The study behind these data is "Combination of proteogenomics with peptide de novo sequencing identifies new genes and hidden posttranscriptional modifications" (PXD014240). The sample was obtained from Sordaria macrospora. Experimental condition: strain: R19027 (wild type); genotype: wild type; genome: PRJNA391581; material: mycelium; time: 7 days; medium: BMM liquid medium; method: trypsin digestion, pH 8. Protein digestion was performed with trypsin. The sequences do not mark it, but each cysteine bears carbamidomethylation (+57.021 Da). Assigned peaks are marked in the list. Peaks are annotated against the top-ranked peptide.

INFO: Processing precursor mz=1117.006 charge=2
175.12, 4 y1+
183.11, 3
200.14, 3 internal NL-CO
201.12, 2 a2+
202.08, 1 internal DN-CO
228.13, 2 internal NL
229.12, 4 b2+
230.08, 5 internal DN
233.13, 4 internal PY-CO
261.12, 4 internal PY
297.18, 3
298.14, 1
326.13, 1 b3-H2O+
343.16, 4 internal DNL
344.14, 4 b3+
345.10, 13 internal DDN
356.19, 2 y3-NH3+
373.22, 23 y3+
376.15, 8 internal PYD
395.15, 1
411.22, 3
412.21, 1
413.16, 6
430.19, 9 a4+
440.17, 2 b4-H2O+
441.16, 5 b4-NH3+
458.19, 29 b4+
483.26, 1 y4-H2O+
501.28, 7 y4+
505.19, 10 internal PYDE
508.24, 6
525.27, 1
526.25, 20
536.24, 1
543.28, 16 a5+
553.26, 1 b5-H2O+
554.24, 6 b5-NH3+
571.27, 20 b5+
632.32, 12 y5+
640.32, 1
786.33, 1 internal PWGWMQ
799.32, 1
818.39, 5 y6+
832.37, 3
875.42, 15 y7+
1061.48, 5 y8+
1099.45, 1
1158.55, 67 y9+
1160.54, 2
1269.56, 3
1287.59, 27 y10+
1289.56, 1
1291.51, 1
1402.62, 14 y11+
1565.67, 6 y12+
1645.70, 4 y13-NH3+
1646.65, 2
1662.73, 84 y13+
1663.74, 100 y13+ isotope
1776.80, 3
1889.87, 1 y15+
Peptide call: LDDNLPYDEPWGWMQPTR
Conf.: 99%
Runners-up: none close
Modified residues: none; Monoisotopic mass: 2231.9946 Da; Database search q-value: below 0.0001; Protein: TPR domain protein (SMACR_09518, A0A8S8ZQ85); Residues the ladder does not order: L1-D2, P16-T17